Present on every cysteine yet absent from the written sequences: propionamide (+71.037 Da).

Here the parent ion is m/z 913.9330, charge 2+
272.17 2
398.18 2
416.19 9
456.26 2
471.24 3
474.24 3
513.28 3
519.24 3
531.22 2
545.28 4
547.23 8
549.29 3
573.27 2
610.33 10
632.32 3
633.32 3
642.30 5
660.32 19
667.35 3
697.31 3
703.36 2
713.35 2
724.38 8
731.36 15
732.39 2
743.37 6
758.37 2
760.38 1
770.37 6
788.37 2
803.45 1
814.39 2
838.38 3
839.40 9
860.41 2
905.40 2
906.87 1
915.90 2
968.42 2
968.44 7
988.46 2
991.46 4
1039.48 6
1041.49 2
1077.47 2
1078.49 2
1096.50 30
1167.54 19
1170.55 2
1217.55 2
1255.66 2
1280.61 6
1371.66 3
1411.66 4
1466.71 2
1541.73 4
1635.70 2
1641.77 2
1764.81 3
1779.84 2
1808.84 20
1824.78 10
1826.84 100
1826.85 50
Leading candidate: WTQMLAGAEDGGPGPSPR 99%
Elemental formula: C78H119N23O26S | Calculated monoisotopic mass: 1825.8417 Da | Precursor mass error: +5.3 ppm | Explained intensity: 55% | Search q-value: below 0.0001 | Residues whose order the peaks leave open: W1-T2, P15-S16, P17-R18
Assigned peaks: 1826.85 -> precursor, 1096.50 -> y12, 1167.54 -> y13, 660.32 -> b5, 731.36 -> b6, 610.33 -> y6, 416.19 -> b3, 839.40 -> y9, 724.38 -> y8, 547.23 -> b4, 968.44 -> y10, 1039.48 -> y11, 770.37 -> y16^2+, 1280.61 -> y14, 642.30 -> b5-18, 1411.66 -> y15, 667.35 -> y7, 474.24 -> int TQML, 513.28 -> y5, 519.24 -> a4, 632.32 -> a5, 988.46 -> b9, 905.40 -> precursor-17^2+, 713.35 -> b6-18, 456.26 -> y4, 788.37 -> b7, 703.36 -> a6, 398.18 -> b3-18, 1635.70 -> b17-17, 1078.49 -> y12-18, 272.17 -> y2, 760.38 -> a7

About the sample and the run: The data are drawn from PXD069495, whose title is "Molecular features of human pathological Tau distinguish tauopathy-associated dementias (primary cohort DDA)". Taxon: Homo sapiens. The digesting enzyme was trypsin. The instrument used was timsTOF Pro.